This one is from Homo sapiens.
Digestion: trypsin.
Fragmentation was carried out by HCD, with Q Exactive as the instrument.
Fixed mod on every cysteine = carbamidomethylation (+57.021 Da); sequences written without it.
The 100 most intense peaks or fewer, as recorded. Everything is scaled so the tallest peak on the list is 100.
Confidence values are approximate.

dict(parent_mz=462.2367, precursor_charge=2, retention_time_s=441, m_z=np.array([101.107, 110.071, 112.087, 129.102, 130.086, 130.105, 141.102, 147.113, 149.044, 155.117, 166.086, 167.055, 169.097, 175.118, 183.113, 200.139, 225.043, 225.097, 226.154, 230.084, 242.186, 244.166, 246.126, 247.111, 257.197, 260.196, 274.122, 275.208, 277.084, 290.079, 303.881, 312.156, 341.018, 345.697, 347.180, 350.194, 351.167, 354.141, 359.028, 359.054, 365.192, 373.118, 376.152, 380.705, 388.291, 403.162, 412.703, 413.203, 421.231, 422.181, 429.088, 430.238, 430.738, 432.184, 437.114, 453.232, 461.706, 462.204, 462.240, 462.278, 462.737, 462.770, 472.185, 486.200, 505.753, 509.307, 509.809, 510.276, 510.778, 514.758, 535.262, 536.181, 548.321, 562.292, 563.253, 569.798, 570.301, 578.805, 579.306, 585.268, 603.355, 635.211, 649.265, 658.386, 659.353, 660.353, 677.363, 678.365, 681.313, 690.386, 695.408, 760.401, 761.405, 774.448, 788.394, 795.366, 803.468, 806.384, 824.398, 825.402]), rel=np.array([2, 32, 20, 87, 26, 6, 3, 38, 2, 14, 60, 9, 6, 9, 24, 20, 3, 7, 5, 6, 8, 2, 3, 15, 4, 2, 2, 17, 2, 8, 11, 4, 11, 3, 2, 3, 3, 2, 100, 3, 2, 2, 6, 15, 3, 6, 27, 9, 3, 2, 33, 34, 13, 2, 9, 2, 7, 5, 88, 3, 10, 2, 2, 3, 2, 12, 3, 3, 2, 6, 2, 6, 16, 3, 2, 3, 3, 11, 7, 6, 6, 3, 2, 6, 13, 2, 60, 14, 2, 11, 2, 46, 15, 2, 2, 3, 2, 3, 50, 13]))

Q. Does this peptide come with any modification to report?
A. The answer is yes: oxidation on M2.

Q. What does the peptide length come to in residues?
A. A total of 7 residues.

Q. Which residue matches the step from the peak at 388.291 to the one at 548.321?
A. Taking the difference yields 160.030, in agreement with cysteine (C) with carbamidomethylation, residue mass 160.031.

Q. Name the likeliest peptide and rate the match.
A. VM[+15.9949]ECLKK
Match confidence: almost certain

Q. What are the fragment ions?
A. 462.240 (parent^2+); 129.102 (y1-H2O); 677.363 (y5); 824.398 (y6); 760.401 (y6-CH4SO); 147.113 (y1); 430.238 (parent-CH4SO^2+); 412.703 (y6^2+); 130.086 (y1-NH3); 183.113 (b2-CH4SO); 275.208 (y2); 548.321 (y4); 380.705 (y6-CH4SO^2+); 247.111 (b2); 761.405 (y6-CH4SO isotope); 678.365 (y5 isotope); 659.353 (y5-H2O); 430.738 (parent-CH4SO^2+ isotope); 825.402 (y6 isotope); 413.203 (y6^2+ isotope); 437.114 (M[+15.9949]EC internal); 403.162 (ECL internal); 585.268 (b5-CH4SO); 130.105 (y1-H2O isotope); 376.152 (b3); 536.181 (b4); 312.156 (b3-CH4SO); 257.197 (y2-H2O); 806.384 (y6-H2O); 388.291 (y3); 453.232 (parent-H2O^2+); 649.265 (b5); 472.185 (b4-CH4SO); 101.107 (Imm-K); 660.353 (y5-H2O isotope)

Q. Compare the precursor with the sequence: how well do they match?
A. The theoretical value, m/z 462.2381, yields a relative error of -3.0 ppm.

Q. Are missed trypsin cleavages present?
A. The sequence shows 1: after K6.

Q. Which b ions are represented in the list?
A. b2, b3, b4 and b5.